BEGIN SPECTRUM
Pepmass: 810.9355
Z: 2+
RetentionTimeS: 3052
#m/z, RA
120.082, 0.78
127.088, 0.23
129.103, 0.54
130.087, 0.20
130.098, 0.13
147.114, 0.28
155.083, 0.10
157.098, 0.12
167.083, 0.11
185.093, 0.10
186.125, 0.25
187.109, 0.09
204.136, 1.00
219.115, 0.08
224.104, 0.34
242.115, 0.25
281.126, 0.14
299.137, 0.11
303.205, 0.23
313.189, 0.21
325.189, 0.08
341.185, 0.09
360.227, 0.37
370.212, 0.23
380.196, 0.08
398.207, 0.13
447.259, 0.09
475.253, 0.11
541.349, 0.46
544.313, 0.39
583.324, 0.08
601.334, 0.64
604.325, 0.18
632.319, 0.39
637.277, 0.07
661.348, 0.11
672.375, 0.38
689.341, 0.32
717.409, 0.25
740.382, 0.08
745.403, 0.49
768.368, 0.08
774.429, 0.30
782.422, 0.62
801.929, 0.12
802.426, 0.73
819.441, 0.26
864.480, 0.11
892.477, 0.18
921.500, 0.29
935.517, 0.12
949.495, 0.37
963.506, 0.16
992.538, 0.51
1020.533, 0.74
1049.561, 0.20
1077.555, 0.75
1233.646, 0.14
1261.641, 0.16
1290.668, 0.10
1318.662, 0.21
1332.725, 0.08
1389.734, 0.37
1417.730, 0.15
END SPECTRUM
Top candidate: [Carbamidomethyl]-RPSGSFIFAGPSGVGK (uncertain, 50%)
Precursor neutral mass: 1619.856 Da
Peak labels:
  204.136 y2
  120.082 immonium F
  1077.555 b10
  1020.533 b9
  802.426 b7
  601.334 y7
  129.103 y1-H2O
  992.538 a9
  544.313 y6
  672.375 y8
  360.227 y4
  949.495 b8
  1389.734 y15-H2O
  224.104 PSG-H2O internal
  689.341 b6
  774.429 a7
  921.500 a8
  147.114 y1
  819.441 y9
  242.115 PSG internal
  186.125 y2-H2O
  303.205 y3
  127.088 GP-CO internal
  1318.662 b13
  130.087 y1-NH3
  1049.561 a10
  1261.641 b12
  1417.730 b14
  1233.646 a12
  398.207 PSGVG internal
  157.098 GV internal
  801.929 precursor-H2O++
  299.137 GPSG internal
  167.083 PS-H2O internal
  475.253 b8++
  661.348 a6
  155.083 GP internal
  185.093 PS internal
  1290.668 a13
  341.185 PSGV internal
  447.259 y5
  187.109 y2-NH3
  583.324 y7-H2O
  219.115 FA internal

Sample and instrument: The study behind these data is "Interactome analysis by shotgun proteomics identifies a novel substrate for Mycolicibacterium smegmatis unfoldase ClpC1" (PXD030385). Source organism: Mycolicibacterium smegmatis MC2 155. Sample conditions: strain: MC2155; treatment: anti-FLAG co-immunoprecipitation. Protein digestion was performed with trypsin. The measurements were made on Q Exactive.